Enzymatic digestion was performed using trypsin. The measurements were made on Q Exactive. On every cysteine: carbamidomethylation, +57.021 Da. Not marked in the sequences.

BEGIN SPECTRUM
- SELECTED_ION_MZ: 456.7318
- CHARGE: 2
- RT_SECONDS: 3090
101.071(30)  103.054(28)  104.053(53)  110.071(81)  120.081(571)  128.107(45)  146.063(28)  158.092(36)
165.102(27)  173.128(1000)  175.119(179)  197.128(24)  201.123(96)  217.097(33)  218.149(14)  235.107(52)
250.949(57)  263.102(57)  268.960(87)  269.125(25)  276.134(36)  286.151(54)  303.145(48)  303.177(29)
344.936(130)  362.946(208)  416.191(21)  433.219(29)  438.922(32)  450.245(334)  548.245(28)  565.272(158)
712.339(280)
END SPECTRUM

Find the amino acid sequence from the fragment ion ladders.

A neutral mass of 911.449 Da follows from the precursor at m/z 456.7318 with charge 2+.

Reading the y ions from the C-terminus, with water plus a proton (19.018) as the start:
y1 175.119: +156.101 = R
y2 303.177: +128.058 = Q
y3 450.245: +147.068 = F
y4 565.272: +115.027 = D
y5 712.339: +147.067 = F
From the final y ion to the whole peptide (MH+): 200.12 = a gap that may be L/I + S, or T + V (this step gives no order)

From these steps alone: [200.12]FDFQR.

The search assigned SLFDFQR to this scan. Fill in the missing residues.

Gap 200.12 -> SL (200.116)
Peptide mass: 911.450 Da (calculated).

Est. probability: 0.99
Annotation:
immonium Q 101.07
immonium F 120.08
y1-NH3 158.09
a2 173.13
y1 175.12
b2 201.12
int FD-CO 235.11
int FD 263.10
int FQ 276.13
y2-NH3 286.15
y2 303.18
y3-NH3 433.22
y3 450.25
y4-NH3 548.25
y4 565.27
y5 712.34